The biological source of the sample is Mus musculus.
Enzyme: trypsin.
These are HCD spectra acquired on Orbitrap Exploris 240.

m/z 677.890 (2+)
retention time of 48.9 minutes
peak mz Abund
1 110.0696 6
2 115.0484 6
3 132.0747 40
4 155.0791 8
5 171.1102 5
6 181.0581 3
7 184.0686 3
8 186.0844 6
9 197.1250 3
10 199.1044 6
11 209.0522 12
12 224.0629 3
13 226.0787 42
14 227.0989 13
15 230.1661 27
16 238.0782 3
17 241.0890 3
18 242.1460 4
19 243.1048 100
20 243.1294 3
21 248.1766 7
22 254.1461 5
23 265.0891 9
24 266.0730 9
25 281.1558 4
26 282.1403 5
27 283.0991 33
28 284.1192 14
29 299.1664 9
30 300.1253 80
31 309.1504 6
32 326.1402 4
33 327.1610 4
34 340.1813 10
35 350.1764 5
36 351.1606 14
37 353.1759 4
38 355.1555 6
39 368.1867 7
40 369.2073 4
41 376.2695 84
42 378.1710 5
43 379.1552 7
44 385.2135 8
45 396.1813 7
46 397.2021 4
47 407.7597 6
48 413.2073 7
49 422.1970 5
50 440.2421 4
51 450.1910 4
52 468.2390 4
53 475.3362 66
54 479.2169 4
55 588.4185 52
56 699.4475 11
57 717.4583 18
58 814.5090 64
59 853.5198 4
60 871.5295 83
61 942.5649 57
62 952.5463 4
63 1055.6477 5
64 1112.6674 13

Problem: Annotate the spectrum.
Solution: 376.2695 y1 +K[+229.1629], 475.3362 y2 +V, 588.4185 y3 +L, 717.4583 y4 +E, 814.5090 y5 +P, 407.7597 y5^2, 871.5295 y6 +G, 942.5649 y7 +A, 1055.6477 y8 +L, 1112.6674 y9 +G, 243.1048 b2 +NQ, 300.1253 b3 +G, 413.2073 b4 +L, 699.4475 y4-H2O, 853.5198 y6-H2O, 226.0787 b2-NH3, 283.0991 b3-NH3, 396.1813 b4-NH3, 385.2135 a4, 155.0791 internal GP, 171.1102 internal GL, 186.0844 internal QG, 199.1044 internal PE-CO, 227.0989 internal PE, 242.1460 internal GLA, 243.1294 internal EL, 284.1192 internal GPE, 299.1664 internal QGL, 340.1813 internal PEL, 355.1555 internal AGPE, 397.2021 internal GPEL, 230.1661 cleaved tag

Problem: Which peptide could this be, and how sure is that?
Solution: NQGLAGPELVK[+229.1629]
Reliability: very strong
Not ruled out: none in contention

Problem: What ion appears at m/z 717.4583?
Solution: What appears at m/z 717.4583 is y4, namely the last 4 residues (ELVK), charge 1+.